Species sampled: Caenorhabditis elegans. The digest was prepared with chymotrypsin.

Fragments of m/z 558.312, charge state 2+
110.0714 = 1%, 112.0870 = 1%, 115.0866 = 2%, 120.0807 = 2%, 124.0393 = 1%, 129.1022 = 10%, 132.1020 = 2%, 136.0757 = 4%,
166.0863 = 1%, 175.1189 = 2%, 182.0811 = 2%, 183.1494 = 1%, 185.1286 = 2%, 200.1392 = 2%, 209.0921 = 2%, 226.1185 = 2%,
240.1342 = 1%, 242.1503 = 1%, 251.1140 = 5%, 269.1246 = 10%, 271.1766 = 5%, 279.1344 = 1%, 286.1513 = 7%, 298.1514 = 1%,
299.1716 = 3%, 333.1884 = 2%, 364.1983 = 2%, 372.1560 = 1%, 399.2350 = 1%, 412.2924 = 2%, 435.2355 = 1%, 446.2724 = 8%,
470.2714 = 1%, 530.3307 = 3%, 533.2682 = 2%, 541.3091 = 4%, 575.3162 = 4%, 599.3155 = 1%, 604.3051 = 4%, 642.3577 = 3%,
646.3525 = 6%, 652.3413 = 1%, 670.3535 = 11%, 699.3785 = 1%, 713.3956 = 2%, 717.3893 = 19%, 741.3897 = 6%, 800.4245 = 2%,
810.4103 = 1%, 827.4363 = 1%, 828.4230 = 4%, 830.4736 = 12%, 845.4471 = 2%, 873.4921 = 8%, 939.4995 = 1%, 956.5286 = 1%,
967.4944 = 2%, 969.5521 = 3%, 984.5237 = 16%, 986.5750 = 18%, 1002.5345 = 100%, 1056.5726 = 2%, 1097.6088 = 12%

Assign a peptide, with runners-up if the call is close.
ERIAAEASRL
Reliability: confident
Other candidates: none in contention

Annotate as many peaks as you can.
ion	m/z
Imm-R-NH3	112.0870
y1	132.1020
internal IA	185.1286
b2-NH3	269.1246
y2-NH3	271.1766
b2	286.1513
b3	399.2350
y4	446.2724
b4	470.2714
b5	541.3091
y5	575.3162
a6	642.3577
y6	646.3525
b6-H2O	652.3413
b6	670.3535
y7-H2O	699.3785
a7	713.3956
y7	717.3893
b7	741.3897
a8	800.4245
b8-H2O	810.4103
b8	828.4230
y8	830.4736
a9	956.5286
b9-NH3	967.4944
y9-NH3	969.5521
b9	984.5237
y9	986.5750